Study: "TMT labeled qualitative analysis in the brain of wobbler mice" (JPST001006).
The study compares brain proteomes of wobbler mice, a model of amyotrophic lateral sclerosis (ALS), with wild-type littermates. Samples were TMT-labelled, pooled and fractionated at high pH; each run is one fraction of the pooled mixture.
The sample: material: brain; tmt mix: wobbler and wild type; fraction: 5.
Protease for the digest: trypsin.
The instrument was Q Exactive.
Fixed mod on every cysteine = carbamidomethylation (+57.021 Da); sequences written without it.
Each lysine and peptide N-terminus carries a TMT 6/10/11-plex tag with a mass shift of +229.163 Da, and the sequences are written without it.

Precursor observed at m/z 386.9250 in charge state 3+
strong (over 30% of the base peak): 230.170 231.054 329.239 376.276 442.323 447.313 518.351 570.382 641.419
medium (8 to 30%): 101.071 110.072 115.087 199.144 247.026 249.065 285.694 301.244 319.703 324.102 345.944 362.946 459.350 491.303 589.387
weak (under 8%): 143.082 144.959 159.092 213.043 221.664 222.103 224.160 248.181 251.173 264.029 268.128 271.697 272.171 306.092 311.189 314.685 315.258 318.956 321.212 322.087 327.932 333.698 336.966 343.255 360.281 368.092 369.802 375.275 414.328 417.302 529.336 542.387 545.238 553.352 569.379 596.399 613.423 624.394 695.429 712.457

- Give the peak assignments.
  376.276 y1 +K, 447.313 y2 +A, 224.160 y2++, 518.351 y3 +A, 589.387 y4 +A, 329.239 b1 +V, 442.323 b2 +L, 570.382 b3 +Q, 641.419 b4 +A, 712.457 b5 +A, 553.352 b3-NH3, 624.394 b4-NH3, 695.429 b5-NH3, 301.244 a1, 414.328 a2, 542.387 a3, 613.423 a4, 115.087 int. AA-CO, 143.082 int. AA, 101.071 imm Q, 230.170 intact tag

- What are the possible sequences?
  VLQAAAK
Certainty: confident, 99%

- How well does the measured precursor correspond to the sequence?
  Theoretical m/z = 386.9252, thus error = -0.5 ppm.

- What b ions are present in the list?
  b1, b2, b3, b4 and b5.